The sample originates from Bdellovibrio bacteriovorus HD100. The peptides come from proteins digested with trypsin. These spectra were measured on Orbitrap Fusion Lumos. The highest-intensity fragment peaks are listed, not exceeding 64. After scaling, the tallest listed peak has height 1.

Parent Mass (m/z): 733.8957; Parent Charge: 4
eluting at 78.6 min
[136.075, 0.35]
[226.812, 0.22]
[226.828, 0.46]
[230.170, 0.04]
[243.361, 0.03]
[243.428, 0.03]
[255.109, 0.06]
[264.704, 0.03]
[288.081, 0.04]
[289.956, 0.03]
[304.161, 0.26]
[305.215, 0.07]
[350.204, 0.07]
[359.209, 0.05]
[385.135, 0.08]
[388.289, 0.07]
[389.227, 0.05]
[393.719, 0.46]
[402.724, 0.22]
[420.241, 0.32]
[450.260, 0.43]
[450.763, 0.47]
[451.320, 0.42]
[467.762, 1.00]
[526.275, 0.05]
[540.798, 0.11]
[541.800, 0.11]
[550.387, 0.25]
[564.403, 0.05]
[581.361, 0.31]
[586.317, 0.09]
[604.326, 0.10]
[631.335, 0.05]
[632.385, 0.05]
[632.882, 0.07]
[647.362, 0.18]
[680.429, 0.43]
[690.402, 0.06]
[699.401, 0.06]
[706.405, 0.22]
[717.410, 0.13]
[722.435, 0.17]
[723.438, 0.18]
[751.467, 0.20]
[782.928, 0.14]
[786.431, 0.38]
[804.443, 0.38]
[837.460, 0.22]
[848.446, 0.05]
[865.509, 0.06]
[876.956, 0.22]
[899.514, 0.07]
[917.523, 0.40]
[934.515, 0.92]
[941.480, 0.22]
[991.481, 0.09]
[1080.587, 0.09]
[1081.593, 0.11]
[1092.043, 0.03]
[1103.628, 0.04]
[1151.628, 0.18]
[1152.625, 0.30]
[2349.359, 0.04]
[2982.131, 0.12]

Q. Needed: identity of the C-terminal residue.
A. Arginine, written R.

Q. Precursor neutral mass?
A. The value is 2931.554 Da, the product of (m/z − 1.00728) and 4.

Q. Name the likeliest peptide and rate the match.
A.
1. [TMTpro]-YLVANSVEGMDADK[TMTpro]VTVLDER - almost certain

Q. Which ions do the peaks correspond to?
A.
y(2)	304.16
y(5)	631.34
y(8) 2+	632.39
y(11) 2+	782.93
y(12) 2+	848.45
y(13) 2+	876.96
y(14) 2+	941.48
b(2)	581.36
b(3)	680.43
b(4)	751.47
b(5)	865.51
immonium Y	136.08
cleaved tag	305.22
y(8) 2+ iso1	632.88
Likely co-fragmented peptide: [TMTpro]-DPSLSLYAIPDGDVK[TMTpro], 3+, precursor 733.41. Ions: y(1) 451.32, y(2) 550.39, b(3) 604.33, b(4) 717.41, y(4) 722.44, b(5) 804.44, y(5) 837.46, b(6) 917.52, y(6) 934.52, b(7) 1080.59, b(8) 1151.63